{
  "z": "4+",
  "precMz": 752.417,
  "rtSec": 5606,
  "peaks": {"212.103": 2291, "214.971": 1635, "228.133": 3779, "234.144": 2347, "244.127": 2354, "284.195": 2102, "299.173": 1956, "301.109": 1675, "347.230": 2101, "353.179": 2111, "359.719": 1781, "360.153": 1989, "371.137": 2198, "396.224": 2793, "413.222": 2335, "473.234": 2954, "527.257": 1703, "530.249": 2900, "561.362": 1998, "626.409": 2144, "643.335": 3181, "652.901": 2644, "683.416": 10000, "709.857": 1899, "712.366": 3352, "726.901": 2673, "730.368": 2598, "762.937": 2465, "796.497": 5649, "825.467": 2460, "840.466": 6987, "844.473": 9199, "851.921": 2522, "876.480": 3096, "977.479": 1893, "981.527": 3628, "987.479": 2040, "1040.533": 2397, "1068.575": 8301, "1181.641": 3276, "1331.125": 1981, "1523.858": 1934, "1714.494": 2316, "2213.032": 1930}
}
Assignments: y2 at 234.144; y3 at 347.230; y5 at 561.362; y8 at 844.473; y9 at 981.527; y10 at 1068.575; y11 at 1181.641; y14++ at 726.901; y15 at 1523.858; y17++ at 840.466; b3 at 360.153; b4 at 473.234; b5 at 530.249; b6 at 643.335; b7 at 730.368; b7-H2O at 712.366; b11-H2O at 1040.533; int. NI at 228.133; int. SGV at 244.127; int. IGI at 284.195; int. AGVA at 299.173
Proposed sequence: [Carbamidomethyl]-STNIGISLASGVVAGVASAIISHPADTLLSK (prob. 70%) or other (prob. 30%)

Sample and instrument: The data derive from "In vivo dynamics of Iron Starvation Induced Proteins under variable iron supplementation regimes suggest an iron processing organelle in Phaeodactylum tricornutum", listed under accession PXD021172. Species of origin: Phaeodactylum tricornutum. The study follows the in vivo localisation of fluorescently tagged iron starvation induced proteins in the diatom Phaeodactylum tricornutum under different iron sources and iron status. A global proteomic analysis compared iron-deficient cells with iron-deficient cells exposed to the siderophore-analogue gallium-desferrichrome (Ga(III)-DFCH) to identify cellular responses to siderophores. Sample conditions: material: cells. enzyme=trypsin. The spectra were recorded on Q Exactive Plus.